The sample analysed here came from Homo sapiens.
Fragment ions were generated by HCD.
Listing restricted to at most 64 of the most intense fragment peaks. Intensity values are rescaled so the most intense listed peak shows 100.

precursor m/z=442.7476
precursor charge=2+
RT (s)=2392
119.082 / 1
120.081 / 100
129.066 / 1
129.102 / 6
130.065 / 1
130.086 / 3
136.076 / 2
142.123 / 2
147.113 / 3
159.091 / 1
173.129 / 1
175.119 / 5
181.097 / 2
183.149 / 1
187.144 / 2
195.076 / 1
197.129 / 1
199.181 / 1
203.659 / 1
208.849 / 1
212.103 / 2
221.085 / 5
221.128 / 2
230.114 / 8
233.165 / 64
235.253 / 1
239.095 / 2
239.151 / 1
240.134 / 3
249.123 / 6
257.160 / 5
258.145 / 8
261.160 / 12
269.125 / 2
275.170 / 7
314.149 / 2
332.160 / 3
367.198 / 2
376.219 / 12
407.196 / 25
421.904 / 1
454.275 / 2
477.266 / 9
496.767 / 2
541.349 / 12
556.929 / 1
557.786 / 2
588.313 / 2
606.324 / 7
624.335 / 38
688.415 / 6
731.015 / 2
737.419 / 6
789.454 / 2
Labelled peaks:
- y1, 147.11
- y2, 275.17
- y3, 376.22
- y4, 477.27
- y5, 624.34
- y6, 737.42
- b2, 261.16
- y1-H2O, 129.10
- y1-NH3, 130.09
- y2-H2O, 257.16
- y2-NH3, 258.15
- y5-H2O, 606.32
- a2, 233.17
- internal TQ-H2O, 212.10
- internal FT-CO, 221.13
- internal TQ, 230.11
- internal FT, 249.12
- imm. F, 120.08
Peptide: FLFTTQK 0.99
Mods: none
Chemical formula: C43H65N9O11
Calculated mass: 883.4804 Da
Error: +0.3 ppm
Protein's organism: Homo sapiens
Residues whose order the peaks leave open: none